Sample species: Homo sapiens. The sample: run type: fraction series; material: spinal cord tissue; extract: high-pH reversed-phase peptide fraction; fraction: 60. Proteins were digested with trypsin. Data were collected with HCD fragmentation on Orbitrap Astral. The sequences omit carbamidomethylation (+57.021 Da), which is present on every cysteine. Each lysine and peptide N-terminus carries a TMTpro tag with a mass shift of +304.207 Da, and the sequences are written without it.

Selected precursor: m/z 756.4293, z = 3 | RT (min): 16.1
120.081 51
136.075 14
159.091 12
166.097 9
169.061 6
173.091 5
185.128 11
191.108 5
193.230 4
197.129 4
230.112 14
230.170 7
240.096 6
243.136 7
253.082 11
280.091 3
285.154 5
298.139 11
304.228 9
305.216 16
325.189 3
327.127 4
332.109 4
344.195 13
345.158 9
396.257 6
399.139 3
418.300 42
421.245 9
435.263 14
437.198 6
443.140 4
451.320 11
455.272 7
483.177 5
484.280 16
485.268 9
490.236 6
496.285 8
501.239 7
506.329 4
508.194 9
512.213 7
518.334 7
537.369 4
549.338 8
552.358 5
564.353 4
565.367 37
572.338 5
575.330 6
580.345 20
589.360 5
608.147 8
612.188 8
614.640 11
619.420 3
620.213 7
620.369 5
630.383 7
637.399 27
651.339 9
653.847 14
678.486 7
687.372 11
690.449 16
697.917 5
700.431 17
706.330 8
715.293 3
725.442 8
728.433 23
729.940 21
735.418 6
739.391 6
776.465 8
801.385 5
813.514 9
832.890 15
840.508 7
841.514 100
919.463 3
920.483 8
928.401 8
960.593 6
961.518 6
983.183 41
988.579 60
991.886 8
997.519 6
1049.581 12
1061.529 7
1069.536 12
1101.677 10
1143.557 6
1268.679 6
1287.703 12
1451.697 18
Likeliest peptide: IFYLFLTQEGNWK, probability 0.99
PTMs: only the fixed ones
Chemical formula: C98[13C]14H165N19[15N]4O26
Explained intensity: 40%
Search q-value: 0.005
From protein: Sorting nexin-4 (SNX4, O95219)
Protein positions: 176-188
Assigned peaks: 120.08 is F immonium, 136.08 is Y immonium, 159.09 is W immonium, 305.22 is intact tag, 418.30 is b1, 451.32 is y1, 537.37 is a2, 565.37 is b2, 620.37 is y2-NH3, 637.40 is y2, 700.43 is a3, 728.43 is b3, 813.51 is a4, 841.51 is b4, 920.48 is y5-NH3, 960.59 is a5, 988.58 is b5, 1101.68 is b6